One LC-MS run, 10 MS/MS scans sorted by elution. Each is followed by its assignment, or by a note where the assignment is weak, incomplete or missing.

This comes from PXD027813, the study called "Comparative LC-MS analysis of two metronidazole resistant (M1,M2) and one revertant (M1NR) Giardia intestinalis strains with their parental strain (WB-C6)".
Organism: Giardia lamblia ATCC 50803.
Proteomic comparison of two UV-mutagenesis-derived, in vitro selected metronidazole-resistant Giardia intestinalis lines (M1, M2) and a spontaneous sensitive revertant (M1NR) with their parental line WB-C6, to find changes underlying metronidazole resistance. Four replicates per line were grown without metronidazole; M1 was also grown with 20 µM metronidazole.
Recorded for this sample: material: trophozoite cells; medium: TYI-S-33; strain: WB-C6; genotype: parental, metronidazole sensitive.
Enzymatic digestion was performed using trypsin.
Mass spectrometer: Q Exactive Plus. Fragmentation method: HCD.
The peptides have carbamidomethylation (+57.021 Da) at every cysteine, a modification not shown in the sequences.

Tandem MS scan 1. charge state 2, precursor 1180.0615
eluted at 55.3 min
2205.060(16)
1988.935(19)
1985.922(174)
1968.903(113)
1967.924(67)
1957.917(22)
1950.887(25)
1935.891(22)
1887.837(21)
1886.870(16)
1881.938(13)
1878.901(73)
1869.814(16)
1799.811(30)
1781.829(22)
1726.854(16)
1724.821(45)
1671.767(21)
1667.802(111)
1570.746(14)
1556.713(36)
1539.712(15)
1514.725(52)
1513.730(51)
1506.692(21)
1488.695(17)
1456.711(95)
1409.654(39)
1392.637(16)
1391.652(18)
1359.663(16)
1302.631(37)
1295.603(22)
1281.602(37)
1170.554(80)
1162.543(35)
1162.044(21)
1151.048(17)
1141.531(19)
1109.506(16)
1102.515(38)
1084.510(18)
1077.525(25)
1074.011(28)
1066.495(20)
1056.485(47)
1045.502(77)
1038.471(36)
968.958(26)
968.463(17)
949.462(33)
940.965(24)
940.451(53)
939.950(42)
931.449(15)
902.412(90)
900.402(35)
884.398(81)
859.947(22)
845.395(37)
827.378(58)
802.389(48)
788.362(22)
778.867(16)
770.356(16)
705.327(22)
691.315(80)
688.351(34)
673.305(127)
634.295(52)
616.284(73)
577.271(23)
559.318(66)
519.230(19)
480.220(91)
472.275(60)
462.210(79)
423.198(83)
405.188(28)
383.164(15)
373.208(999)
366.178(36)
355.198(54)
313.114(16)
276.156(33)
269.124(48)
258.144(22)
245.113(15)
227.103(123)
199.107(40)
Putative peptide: GPGGPGGPGGPGGPGPQQFNESVPEK with an M+1 precursor (prob. 0.99)
Marked peaks:
y3 373.21
b23 1985.92
b10-H2O 673.31
int PE 227.10
b23-NH3 1968.90
y16 1667.80
y13 1456.71
b7 480.22
b13 902.41
b6 423.20
b13-H2O 884.40
prec-H2O^2 1170.55
b10 691.32
b7-H2O 462.21
y22^2 1045.50
y19 1878.90
b9-H2O 616.28
y4 472.28
b12-H2O 827.38
y3-H2O 355.20
y19^2+i 940.45
y14+i 1514.73
b9 634.30
y14 1513.73
b4 269.12
y7 802.39
b15 1056.49
y17 1724.82
y19^2 939.95
int PE-CO 199.11
b18 1409.65
y24^2 1102.52
b12 845.40
y11 1302.63
b17 1281.60
b15-H2O 1038.47
b19 1556.71
b5 366.18
y6 688.35
y8 949.46
y2 276.16
b21 1799.81
y23^2 1074.01
b6-H2O 405.19
y20^2+i 968.96
y9 1077.53
b8 577.27
y18 1781.83
a23 1957.92
y2-H2O 258.14
b11 788.36
b18-H2O 1391.65
y20^2 968.46
y25^2 1151.05
b22-NH3 1869.81
y12 1359.66
b11-H2O 770.36
b18-NH3 1392.64
b19-NH3 1539.71
y8-H2O 931.45
y15 1570.75

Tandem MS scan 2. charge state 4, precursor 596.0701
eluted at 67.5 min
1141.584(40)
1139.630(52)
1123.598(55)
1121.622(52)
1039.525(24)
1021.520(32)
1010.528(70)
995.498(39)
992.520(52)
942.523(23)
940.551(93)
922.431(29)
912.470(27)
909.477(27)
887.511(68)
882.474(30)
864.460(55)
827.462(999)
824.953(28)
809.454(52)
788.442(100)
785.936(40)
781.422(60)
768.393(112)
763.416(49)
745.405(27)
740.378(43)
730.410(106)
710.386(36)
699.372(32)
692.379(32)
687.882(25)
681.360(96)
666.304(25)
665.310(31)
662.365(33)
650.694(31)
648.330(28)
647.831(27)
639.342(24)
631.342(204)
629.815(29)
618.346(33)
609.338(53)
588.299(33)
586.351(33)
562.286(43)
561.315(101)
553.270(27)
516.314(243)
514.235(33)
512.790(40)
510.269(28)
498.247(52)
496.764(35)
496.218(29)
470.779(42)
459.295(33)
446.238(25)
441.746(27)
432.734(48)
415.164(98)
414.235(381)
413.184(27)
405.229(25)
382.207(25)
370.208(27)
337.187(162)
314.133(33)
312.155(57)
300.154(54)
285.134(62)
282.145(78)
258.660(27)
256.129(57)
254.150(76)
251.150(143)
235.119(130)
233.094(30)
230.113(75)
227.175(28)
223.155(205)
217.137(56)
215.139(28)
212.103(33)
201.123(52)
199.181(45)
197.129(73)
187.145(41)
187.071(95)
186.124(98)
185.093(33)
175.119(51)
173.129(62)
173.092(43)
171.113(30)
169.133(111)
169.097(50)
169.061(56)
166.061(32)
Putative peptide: EGLMTTVHAVTATQLPVDGPSKK with an M+1 precursor (prob. 0.99)
Marked peaks:
y8 827.46
y8^2 414.24
y5 516.31
y6 631.34
b15-H2O^2 768.39
int PV-CO 169.13
y7 730.41
b2 187.07
y9 940.55
b3-H2O 282.15
int TQ 230.11
int PV 197.13
int TV-CO 173.13
int PVD 312.16
b2-H2O 169.06
b3 300.15
int TV 201.12
y8-H2O 809.45
int TA 173.09
y9^2 470.78
y13-H2O^2 662.37
int PS 185.09
int TQ-H2O 212.10
b5-H2O 514.24
y4 459.30
b10-H2O 1021.52
y19^3 650.69
int GL 171.11
int MT 233.09
y16^2 824.95
b13-H2O^2+i 648.33
b4-H2O 413.18
int GPSK 370.21
b13-H2O^2 647.83
y5^2 258.66
y8-H2O^2 405.23
b10 1039.53

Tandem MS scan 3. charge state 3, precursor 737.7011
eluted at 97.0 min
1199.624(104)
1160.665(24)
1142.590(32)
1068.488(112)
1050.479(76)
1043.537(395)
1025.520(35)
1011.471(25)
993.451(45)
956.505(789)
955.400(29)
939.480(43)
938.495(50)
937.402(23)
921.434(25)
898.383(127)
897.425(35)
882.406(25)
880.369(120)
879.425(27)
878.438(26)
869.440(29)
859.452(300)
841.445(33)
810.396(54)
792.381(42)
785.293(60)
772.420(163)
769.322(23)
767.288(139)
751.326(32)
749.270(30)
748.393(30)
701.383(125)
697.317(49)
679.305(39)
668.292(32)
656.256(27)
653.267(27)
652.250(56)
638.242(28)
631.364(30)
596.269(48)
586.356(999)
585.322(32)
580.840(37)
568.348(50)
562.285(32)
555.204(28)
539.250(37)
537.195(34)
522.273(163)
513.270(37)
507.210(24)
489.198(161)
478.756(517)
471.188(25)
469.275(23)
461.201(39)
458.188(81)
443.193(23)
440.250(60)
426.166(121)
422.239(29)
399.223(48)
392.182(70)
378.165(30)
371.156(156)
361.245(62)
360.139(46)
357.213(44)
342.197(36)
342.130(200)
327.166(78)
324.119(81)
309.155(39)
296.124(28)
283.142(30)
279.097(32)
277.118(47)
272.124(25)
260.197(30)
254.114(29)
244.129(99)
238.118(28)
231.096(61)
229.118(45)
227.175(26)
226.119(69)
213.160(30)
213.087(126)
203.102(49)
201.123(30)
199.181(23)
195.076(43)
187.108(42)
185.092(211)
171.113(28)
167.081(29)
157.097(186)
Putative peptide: ETEFYDLLGVSPSADPQTIK with an M+1 precursor (prob. 0.99)
Marked peaks:
y5 586.36
y9 956.51
y9^2 478.76
y10 1043.54
y8 859.45
int SP 185.09
b3-H2O 342.13
int GV 157.10
y10^2 522.27
y7 772.42
b4-H2O 489.20
int PSAD 371.16
b6-H2O 767.29
b7 898.38
b2-H2O 213.09
y6 701.38
int FYD 426.17
b7-H2O 880.37
b9 1068.49
y12 1199.62
int GVS 244.13
int PQT 327.17
b9-H2O 1050.48
int YDL 392.18
int PQ 226.12
y3 361.25
b2 231.10
int PQTI 440.25
b6 785.29
y5-H2O 568.35
y9-H2O 938.50
a2 203.10
int DLLG 399.22
int PSADPQ 596.27
int EF 277.12
b3 360.14
b8-H2O 993.45
int DL 229.12
int LGVS 357.21
y9-NH3 939.48
int VS 187.11
int PQT-H2O 309.16
int FYDL 539.25
y10-H2O^2 513.27
y10-H2O 1025.52
y8-H2O 841.45
int YD 279.10
y2 260.20
int TEF 378.17
int DL-CO 201.12
int SP-H2O 167.08
int SPS-H2O 254.11
int LG 171.11
int LL 227.18
int SPS 272.12
b8 1011.47
b4 507.21
int LL-CO 199.18

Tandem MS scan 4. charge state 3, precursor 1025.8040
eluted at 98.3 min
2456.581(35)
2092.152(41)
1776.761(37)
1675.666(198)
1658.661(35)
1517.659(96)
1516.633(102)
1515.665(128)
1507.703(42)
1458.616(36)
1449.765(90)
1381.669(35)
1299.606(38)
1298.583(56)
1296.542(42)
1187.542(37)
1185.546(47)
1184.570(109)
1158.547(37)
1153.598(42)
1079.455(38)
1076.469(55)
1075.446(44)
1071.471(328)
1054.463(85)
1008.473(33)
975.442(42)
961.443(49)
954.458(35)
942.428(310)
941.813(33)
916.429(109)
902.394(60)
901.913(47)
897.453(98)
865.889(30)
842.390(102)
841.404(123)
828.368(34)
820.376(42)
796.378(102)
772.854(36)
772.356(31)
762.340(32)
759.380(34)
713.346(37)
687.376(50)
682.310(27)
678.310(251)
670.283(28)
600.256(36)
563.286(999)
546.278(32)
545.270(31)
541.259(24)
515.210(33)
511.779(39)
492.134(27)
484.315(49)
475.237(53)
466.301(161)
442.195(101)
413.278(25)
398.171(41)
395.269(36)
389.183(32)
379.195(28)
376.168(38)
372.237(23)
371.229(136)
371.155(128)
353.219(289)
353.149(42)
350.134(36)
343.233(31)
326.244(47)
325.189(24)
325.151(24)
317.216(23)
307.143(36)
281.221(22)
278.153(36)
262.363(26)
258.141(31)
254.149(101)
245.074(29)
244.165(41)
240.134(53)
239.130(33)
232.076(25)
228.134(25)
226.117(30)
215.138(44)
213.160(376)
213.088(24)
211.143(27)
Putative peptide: VIISAPSADAPMFVCGCNLETYDPSTMK with an M+1 precursor (prob. 0.99)
Marked peaks:
y5 563.29
b2 213.16
y9 1071.47
y8 942.43
y6 678.31
y14 1675.67
b5-H2O 466.30
int PSAD 371.16
y13 1515.67
y10 1184.57
int PSADA 442.20
y11 1298.58
int PMFV 475.24
b5 484.32
b3 326.24
y18^2 1075.45
b12 1153.60
int PMF 376.17
y2 278.15
b4-H2O 395.27
y12 1458.62
y14-NH3 1658.66
y5-H2O+i 546.28
y5-H2O 545.27
y3 379.20
int CGCN 492.13
b4 413.28
int NL 228.13
int DP 213.09

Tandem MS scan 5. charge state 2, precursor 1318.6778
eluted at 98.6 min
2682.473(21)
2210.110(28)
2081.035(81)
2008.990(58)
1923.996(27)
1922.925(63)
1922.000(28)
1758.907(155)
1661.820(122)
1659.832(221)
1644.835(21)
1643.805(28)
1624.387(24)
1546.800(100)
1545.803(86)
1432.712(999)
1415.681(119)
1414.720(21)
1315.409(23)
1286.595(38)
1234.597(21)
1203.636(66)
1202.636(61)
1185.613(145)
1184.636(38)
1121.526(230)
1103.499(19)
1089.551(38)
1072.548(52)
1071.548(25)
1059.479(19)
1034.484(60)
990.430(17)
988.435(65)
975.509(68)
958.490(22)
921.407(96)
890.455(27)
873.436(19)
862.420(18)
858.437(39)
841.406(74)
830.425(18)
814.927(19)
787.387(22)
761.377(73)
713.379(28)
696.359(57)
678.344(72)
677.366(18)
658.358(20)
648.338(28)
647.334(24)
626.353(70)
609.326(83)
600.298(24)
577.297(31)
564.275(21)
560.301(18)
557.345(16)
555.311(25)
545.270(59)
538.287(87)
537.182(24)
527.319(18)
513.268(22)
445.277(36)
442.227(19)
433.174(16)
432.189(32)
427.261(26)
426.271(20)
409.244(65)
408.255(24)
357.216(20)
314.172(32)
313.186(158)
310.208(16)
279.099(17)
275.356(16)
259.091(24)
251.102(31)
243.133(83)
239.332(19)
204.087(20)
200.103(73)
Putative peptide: QAILEASYVNIPTISLCNSDANLK with an M+2 precursor (prob. 0.99)
Marked peaks:
y13 1432.71
y10 1121.53
y15 1659.83
b3 313.19
y16 1758.91
b11-NH3 1185.61
y13-NH3 1415.68
y14+i 1546.80
y8 921.41
b5-NH3 538.29
y14 1545.80
b6-NH3 609.33
int LE 243.13
b2 200.10
y7 761.38
b6 626.35
b9 975.51
b11+i 1203.64
b4-NH3 409.24
b11 1202.64
y9 1034.48
y18 2008.99
b7-NH3 696.36
b10-NH3 1072.55
b8-H2O 858.44
b10 1089.55
b11-H2O 1184.64
y4 445.28
int LEA 314.17
int SY 251.10
y6+i 648.34
b7 713.38
y17 1922.00
b5 555.31
b10-H2O 1071.55
b4-H2O 408.26
y6 647.33
b9-NH3 958.49
y11 1234.60
y13-H2O 1414.72
b4 426.27
y3-NH3 357.22
y10-H2O 1103.50
a5 527.32
y5 560.30
y15^2 830.43

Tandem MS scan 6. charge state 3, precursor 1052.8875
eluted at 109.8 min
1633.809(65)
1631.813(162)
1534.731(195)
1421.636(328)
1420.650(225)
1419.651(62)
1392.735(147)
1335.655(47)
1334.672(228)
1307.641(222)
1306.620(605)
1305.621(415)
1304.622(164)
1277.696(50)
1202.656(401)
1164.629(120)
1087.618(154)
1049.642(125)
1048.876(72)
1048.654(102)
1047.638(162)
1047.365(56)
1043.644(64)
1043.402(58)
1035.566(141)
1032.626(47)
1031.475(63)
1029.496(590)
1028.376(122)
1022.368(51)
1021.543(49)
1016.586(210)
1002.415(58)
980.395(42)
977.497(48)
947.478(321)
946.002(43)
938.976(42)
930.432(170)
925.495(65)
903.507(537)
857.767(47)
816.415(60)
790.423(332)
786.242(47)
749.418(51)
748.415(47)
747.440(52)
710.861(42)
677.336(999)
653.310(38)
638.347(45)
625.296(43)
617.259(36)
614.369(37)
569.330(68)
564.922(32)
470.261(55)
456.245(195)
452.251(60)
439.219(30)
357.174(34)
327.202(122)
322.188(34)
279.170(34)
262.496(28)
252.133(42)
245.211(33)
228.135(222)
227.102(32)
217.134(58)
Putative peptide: LHTETSNFVPATVTLENVDAIIIPGGFGSR with an M+1 precursor (prob. 0.90)
Marked peaks:
y7 677.34
b9 1029.50
y9 903.51
y12 1202.66
y8 790.42
y10 1016.59
int LENV 456.25
b8 930.43
y11 1087.62
y9^2 452.25
int PATVT 470.26
b18^2 977.50
int LEN 357.17

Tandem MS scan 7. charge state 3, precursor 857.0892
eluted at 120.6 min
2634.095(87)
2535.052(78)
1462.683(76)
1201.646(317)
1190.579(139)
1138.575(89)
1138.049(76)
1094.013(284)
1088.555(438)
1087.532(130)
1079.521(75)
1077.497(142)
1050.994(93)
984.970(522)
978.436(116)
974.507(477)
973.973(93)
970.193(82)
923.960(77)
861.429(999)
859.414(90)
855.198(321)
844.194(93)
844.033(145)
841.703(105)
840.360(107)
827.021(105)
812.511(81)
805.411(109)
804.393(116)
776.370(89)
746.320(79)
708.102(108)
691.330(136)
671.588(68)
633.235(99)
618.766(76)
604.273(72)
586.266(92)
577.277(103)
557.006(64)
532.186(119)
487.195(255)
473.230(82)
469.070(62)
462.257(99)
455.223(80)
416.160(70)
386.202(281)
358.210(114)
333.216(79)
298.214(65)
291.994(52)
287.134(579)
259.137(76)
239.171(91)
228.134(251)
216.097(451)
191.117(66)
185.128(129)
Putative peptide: SGAAVSMPGMM[Oxidation]DTILNLGLNDESVK with an M+3 precursor (prob. 0.45) or SGAAVSMPGM[Oxidation]MDTILNLGLNDESVK with an M+3 precursor (prob. 0.40)
Marked peaks for the leading candidate:
y8 861.43
b4 287.13
y9 974.51
b3 216.10
y10 1088.56
y11 1201.65
b5 386.20
int LN 228.13
y6 691.33
a5 358.21
y5 577.28
y4 462.26
b7-H2O 586.27
b6 473.23
b6-H2O 455.22
y3 333.22
a4 259.14
b7 604.27

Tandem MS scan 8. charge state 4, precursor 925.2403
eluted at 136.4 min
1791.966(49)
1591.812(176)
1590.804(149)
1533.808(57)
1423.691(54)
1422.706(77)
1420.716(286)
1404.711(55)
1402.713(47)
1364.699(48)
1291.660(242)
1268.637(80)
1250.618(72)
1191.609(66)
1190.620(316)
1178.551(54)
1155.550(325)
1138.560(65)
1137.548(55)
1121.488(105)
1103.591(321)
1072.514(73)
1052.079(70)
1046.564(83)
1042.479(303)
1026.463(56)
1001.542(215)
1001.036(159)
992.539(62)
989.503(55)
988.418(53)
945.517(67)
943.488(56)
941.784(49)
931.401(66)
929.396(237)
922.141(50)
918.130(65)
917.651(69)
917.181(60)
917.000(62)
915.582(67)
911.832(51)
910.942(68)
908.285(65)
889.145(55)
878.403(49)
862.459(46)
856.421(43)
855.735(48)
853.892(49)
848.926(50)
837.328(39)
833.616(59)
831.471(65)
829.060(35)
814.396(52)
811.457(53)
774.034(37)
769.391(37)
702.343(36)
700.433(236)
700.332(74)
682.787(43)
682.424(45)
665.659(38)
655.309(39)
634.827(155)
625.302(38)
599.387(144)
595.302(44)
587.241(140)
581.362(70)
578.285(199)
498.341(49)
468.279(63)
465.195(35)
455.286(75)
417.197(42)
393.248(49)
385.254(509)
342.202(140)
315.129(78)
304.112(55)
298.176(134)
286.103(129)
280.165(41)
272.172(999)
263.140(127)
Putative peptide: DQAGSGAINDILLLDVTPLSLGIETSGTNMTTLIPR with an M+1 precursor (prob. 0.99)
Marked peaks:
y2 272.17
y3 385.25
b12 1155.55
y10 1103.59
y11 1190.62
b11 1042.48
y13 1420.72
y12 1291.66
b10 929.40
y6 700.43
y19^2+i 1001.54
y15+i 1591.81
y19^2 1001.04
y15 1590.80
y5 599.39
y6-NH3^2 342.20
b7 587.24
int VTP 298.18
y9 1046.56
b13 1268.64
b3 315.13
int DILL 455.29
b8 700.33
int PLSLGI 581.36
y8 945.52
b12-H2O+i 1138.56
y7 831.47
int PLSLG 468.28
y14 1533.81
b12-H2O 1137.55
y4 498.34
b14-NH3 1364.70
y13-H2O 1402.71
y6-H2O 682.42
int VTP-H2O 280.17
y13-NH3^2 702.34

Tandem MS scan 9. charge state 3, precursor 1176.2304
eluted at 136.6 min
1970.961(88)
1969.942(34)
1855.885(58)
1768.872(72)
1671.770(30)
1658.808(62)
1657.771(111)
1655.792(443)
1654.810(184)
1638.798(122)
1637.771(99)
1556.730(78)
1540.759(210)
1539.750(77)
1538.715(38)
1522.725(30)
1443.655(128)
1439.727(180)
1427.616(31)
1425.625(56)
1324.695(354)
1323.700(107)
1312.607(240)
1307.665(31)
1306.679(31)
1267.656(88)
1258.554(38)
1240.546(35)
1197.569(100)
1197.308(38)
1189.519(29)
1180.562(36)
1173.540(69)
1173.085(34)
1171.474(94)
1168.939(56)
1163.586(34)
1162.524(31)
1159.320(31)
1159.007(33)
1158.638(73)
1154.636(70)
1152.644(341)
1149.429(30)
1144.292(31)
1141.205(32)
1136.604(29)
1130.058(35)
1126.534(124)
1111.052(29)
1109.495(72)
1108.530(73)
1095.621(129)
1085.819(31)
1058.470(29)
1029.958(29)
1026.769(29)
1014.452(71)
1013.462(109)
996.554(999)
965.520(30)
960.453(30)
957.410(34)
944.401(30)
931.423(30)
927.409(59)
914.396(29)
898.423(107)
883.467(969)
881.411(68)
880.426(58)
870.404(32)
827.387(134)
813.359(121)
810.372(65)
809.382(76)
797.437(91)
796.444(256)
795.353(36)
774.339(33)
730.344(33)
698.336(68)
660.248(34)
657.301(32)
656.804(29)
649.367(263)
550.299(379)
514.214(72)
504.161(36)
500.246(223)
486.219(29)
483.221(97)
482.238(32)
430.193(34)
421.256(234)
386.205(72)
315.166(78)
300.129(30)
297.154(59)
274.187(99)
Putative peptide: SLGQNPTEADLADMINSIDTDGN[Deamidated]GVISFVEFVR with an M+1 precursor (prob. 0.90)
Marked peaks:
y8 996.55
y7 883.47
y15 1655.79
y4 550.30
y12 1324.70
y10 1152.64
y5 649.37
y6 796.44
b13 1312.61
y3 421.26
b5 500.25
y14 1540.76
y13 1439.73
b8 827.39
y9 1095.62
b14 1443.66
b11 1126.53
b10 1013.46
b9 898.42
b12 1197.57
y2 274.19
y15-H2O 1637.77
b5-NH3 483.22
y11 1267.66
y18+i 1970.96
int INS 315.17
b15 1556.73
b8-H2O 809.38
b11-H2O 1108.53
int PTEAD 514.21
b11-NH3 1109.50
y16 1768.87
b4 386.21
b9-NH3 881.41
b7 698.34
b8-NH3 810.37
int INS-H2O 297.15
b9-H2O 880.43
y17 1855.89
b14-H2O 1425.63
b15-H2O 1538.72
b12-NH3 1180.56
y18 1969.94
int NSID 430.19
b5-H2O 482.24
y12-H2O 1306.68
y12-NH3 1307.67
int GQN 300.13
y14-H2O 1522.73

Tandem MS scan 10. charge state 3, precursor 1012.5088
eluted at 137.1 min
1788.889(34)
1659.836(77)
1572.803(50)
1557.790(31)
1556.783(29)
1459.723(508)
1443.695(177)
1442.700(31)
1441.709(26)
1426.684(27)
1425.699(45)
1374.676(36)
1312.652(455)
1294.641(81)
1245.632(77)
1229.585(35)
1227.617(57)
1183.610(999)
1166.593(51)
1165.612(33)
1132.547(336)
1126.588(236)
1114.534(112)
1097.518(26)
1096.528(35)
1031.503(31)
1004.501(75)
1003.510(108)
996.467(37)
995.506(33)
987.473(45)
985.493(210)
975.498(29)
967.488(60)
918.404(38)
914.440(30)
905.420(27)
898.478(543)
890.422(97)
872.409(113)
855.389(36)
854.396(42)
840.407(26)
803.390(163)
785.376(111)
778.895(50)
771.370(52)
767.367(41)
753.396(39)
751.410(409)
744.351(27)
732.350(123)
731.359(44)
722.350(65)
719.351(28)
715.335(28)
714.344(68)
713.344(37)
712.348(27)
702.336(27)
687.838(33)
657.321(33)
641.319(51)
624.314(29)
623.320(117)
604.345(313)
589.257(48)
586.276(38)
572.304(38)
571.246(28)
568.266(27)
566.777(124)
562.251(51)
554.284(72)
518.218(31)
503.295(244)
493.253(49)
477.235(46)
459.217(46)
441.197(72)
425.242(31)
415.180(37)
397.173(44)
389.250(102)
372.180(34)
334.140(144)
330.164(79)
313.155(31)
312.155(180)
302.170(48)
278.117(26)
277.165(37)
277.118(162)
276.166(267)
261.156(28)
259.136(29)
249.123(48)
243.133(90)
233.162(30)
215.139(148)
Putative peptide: TLSSSQQASIEIESLFEGIDFFTNITR with an M+2 precursor (prob. 0.99)
Marked peaks:
y10 1183.61
y7 898.48
y12 1459.72
y11 1312.65
y6 751.41
b11 1132.55
y5 604.35
y2 276.17
y4 503.30
y9 1126.59
b10-H2O 985.49
int SIE-H2O 312.16
b14-H2O 1443.70
b8 803.39
int FE 277.12
b2 215.14
int FEG 334.14
b7 732.35
b9-H2O 872.41
b11-H2O 1114.53
b8-H2O 785.38
b10 1003.51
y3 389.25
b9 890.42
int IE 243.13
y11-H2O 1294.64
int SIE 330.16
b12 1245.63
y14 1659.84
b7-H2O 714.34
b12-H2O 1227.62
y10-NH3 1166.59
y13 1572.80
int FT 249.12
b3 302.17
int ESLF 477.24
int EGID 415.18
b13 1374.68
y15 1788.89
y12-NH3 1442.70
b15-H2O+i 1557.79
b15-H2O 1556.78
y12-H2O 1441.71